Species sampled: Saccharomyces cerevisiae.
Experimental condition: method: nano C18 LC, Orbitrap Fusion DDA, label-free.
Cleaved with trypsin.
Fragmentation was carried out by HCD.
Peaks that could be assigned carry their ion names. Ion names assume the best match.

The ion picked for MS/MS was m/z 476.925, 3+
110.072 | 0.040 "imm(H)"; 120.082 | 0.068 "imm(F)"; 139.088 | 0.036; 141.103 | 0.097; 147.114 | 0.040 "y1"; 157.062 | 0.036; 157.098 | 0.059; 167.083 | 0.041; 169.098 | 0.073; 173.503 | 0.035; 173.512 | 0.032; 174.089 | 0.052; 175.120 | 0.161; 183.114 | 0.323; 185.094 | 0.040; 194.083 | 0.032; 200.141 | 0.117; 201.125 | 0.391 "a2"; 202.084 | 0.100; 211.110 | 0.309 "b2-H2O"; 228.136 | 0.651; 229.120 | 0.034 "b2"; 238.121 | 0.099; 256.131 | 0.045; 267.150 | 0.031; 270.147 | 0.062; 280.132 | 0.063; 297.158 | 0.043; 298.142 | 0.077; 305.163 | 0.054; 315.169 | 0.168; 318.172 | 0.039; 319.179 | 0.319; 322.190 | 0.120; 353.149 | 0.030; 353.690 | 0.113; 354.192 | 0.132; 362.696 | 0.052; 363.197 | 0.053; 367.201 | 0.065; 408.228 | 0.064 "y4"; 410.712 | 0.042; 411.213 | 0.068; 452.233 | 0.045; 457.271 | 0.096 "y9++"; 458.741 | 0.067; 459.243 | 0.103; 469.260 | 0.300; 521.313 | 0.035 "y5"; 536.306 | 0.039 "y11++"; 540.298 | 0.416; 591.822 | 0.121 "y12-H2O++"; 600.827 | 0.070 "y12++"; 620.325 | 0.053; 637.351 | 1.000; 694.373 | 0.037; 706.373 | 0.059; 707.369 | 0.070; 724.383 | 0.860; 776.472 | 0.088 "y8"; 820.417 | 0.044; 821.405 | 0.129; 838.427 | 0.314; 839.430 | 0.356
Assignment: DIEGTHGVVIGGFK
Reliability: secure, 99%
Theoretical neutral mass: 1427.7409 Da
Intensity explained: 16%
Backbone bonds with an ion: 7 of 13
From protein: Protein ARG5,6, mitochondrial (ARG5,6, Q01217)
Organism: Saccharomyces cerevisiae
Precursor neutral mass: 1427.753 Da
Stretches of unproven order: D1-I2, G4-T5, G7-V9, G11-F13